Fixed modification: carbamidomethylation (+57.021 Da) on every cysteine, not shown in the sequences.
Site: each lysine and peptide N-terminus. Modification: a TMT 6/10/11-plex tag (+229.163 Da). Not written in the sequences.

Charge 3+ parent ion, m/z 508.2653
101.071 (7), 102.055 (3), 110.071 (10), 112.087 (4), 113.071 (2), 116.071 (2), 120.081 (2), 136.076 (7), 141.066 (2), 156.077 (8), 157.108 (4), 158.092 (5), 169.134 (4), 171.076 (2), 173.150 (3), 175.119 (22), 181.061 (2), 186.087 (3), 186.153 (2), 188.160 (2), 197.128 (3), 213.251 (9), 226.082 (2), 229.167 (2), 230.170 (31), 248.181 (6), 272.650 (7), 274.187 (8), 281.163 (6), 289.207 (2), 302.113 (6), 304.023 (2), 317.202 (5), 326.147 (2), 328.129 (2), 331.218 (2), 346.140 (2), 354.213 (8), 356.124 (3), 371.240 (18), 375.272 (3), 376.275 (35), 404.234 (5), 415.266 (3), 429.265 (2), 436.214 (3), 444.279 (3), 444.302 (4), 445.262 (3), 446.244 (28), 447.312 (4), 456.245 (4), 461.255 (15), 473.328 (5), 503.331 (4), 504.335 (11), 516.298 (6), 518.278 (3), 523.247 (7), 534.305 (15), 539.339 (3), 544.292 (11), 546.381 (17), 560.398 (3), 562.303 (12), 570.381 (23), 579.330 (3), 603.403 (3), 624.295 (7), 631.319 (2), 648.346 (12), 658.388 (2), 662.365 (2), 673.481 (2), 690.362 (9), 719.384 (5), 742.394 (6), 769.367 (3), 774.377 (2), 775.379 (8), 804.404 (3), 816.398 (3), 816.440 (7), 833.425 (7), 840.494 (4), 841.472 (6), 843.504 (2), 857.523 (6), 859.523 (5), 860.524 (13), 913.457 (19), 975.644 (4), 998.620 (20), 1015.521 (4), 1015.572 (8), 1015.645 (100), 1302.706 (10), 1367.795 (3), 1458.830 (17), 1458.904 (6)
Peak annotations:
| m/z | ion |
|---|---|
| 101.071 | immonium Q |
| 112.087 | immonium R-NH3 |
| 136.076 | immonium Y |
| 157.108 | y1-H2O |
| 158.092 | y1-NH3 |
| 175.119 | y1 |
| 230.170 | whole tag |
| 274.187 | y2 |
| 289.207 | a1 |
| 317.202 | b1 |
| 354.213 | y3-NH3 |
| 371.240 | y3 |
| 404.234 | b2 |
| 461.255 | b3 |
| 534.305 | y4 |
| 544.292 | b4-H2O |
| 562.303 | b4 |
| 631.319 | y5-NH3 |
| 648.346 | y5 |
| 662.365 | a5 |
| 690.362 | b5 |
| 719.384 | y6 |
| 804.404 | b6 |
| 816.398 | y7-NH3 |
| 833.425 | y7 |
What it could be:
  SSGTQNANYPVR - very high
Chemical formula: C61[13C]4H104N19[15N]O22; Precursor error: +0.1 ppm; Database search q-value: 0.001; Protein match: Unconventional myosin-Ie (MYO1E, Q12965); Species: Homo sapiens; Measured neutral mass: 1521.774 Da; Cleavage: one end was not made by the enzyme

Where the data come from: Biological source: Homo sapiens. Recorded for this sample: material: esophageal biopsy; multiplexed: Barrett's esophagus, paired adjacent normal and non-Barrett's control biopsies. Proteins were subjected to digestion with trypsin. Measured on Q Exactive HF-X. Fragment m/z values are singly charged equivalents where a charge could be assigned, and as recorded otherwise.